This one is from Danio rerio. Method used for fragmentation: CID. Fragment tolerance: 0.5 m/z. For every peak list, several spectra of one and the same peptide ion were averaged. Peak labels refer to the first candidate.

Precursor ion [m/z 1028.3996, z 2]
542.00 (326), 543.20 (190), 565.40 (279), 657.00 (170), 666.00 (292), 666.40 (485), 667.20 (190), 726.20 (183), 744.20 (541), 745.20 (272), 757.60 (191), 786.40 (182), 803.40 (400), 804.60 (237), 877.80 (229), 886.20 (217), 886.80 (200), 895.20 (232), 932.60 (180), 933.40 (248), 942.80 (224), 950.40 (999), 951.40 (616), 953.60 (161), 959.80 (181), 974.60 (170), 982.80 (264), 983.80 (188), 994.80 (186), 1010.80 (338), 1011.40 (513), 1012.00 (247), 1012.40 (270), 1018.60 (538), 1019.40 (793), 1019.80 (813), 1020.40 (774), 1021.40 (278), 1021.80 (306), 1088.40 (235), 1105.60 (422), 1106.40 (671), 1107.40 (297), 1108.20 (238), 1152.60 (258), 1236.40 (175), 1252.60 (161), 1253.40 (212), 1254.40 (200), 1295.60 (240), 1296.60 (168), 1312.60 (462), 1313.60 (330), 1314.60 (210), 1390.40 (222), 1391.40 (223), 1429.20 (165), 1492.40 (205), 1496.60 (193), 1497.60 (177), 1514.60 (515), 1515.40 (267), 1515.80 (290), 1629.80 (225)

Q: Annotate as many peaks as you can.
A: 950.40: y7, 1019.80: parent-H2O++, 1106.40: b9, 951.40: y7 isotope, 744.20: b6, 1514.60: y12, 666.40: y5, 1312.60: y10, 803.40: y6, 1313.60: y10 isotope, 542.00: b4, 1107.40: b9 isotope, 565.40: y4, 745.20: b6 isotope, 1515.40: y12 isotope, 1152.60: y9, 933.40: y7-NH3, 1295.60: y10-NH3, 804.60: y6 isotope, 1088.40: b9-H2O, 1629.80: y13, 1391.40: b11 isotope, 1390.40: b11, 886.20: b7-H2O, 1253.40: b10, 1254.40: b10 isotope, 1496.60: y12-H2O, 726.20: b6-H2O, 786.40: y6-NH3, 959.80: y15++, 1497.60: y12-H2O isotope, 657.00: y10++, 1296.60: y10-NH3 isotope

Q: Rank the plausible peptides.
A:
1) HEC(cam)DSDC(cam)SDFHTYLNR 0.99